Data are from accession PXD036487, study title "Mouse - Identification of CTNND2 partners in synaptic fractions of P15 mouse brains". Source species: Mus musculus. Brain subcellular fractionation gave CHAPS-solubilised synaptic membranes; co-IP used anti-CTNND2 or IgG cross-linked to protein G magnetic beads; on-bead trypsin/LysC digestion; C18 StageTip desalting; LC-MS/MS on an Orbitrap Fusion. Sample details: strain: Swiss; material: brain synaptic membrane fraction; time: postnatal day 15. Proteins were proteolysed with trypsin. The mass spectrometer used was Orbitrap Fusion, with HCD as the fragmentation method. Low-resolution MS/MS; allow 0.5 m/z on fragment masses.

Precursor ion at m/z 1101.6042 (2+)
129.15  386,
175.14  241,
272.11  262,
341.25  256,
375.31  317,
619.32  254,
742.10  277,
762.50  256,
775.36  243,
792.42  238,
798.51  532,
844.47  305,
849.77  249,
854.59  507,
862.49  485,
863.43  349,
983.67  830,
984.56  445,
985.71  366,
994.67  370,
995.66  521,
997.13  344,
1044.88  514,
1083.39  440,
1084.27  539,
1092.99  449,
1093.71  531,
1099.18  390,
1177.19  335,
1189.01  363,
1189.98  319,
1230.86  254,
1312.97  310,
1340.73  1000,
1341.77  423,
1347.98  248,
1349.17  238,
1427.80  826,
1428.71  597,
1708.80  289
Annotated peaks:
- y1 +R, 175.14
- y3 +EA, 375.31
- y7, 844.47
- y12, 1340.73
- y13 +S, 1427.80
- y18 2+, 994.67
- y19 2+ +T, 1044.88
- b7, 775.36
- b8 +S, 862.49
- a6, 619.32
- parent-H2O 2+, 1092.99
- y12 isotope, 1341.77
- y13 isotope, 1428.71
Sequence: LTMGMLKSPNTAILIKDEAR
Est. probability: 0.90
Not ruled out: none close
Modified residues: none
Monoisotopic mass: 2201.1912 Da
Error: +1.2 ppm
Neutral mass: 2201.194 Da
Order not shown by the fragments: M3-K7, P9-I13, L14-D17, E18-A19